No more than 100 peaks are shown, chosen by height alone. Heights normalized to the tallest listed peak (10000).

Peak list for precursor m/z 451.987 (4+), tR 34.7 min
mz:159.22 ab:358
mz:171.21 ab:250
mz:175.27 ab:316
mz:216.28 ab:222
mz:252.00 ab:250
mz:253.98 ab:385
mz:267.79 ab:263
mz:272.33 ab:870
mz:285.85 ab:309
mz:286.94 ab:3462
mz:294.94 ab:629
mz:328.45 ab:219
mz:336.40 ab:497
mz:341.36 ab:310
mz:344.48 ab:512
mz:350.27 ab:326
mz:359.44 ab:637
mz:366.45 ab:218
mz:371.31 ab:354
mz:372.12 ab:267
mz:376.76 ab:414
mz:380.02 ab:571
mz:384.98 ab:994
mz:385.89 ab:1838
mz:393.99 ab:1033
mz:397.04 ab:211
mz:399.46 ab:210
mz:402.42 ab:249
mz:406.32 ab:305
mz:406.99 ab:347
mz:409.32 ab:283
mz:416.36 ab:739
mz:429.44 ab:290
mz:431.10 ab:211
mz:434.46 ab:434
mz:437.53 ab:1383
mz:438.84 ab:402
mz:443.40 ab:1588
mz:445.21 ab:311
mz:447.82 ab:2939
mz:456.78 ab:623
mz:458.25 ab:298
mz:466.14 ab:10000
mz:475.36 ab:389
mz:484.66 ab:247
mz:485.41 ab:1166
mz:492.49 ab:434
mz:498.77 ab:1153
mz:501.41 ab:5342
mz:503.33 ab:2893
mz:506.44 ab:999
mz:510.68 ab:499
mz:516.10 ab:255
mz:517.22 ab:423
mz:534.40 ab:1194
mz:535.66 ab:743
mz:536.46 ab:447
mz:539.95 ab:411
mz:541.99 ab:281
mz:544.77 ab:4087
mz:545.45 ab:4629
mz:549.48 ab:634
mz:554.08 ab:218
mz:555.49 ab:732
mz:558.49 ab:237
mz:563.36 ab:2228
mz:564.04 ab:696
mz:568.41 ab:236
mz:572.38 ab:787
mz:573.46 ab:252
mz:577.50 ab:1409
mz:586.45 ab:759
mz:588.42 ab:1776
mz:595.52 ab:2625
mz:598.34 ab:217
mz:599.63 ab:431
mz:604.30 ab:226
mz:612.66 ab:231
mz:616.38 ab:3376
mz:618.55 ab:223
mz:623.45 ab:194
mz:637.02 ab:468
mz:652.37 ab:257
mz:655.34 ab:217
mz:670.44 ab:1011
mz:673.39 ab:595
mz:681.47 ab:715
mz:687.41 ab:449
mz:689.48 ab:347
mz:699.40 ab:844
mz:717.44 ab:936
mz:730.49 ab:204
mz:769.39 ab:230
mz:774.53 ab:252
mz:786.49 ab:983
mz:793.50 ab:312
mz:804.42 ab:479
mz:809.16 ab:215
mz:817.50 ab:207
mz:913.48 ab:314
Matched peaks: {"466.14": "y9++", "501.41": "y10++", "544.77": "y11++", "286.94": "y5++", "616.38": "b6+", "447.82": "p-H2O++++", "503.33": "b5+", "595.52": "y12++", "588.42": "a6+", "437.53": "y8++", "393.99": "y7++ or b8-H2O++", "670.44": "y6-NH3+", "786.49": "y7+", "717.44": "b7+", "272.33": "y2+", "699.40": "b7-H2O+", "572.38": "y5+", "416.36": "b4+", "804.42": "b8+", "687.41": "y6+", "175.27": "y1+", "573.46": "y5+ isotope", "598.34": "b6-H2O+"}
Likeliest peptide: SRTASLTSAGSVDGSRPR, probability 99%
Formula: C71H125N27O28 | Theoretical neutral mass: 1803.9187 Da | Organism: Pogona vitticeps | Residues whose order the peaks leave open: S1-A4, G14-R16

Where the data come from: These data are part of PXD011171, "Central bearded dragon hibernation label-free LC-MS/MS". The material is from Pogona vitticeps. Proteins were proteolysed with trypsin. Spectrometer: Orbitrap Fusion Lumos. Low-resolution MS/MS; allow 0.5 m/z on fragment masses.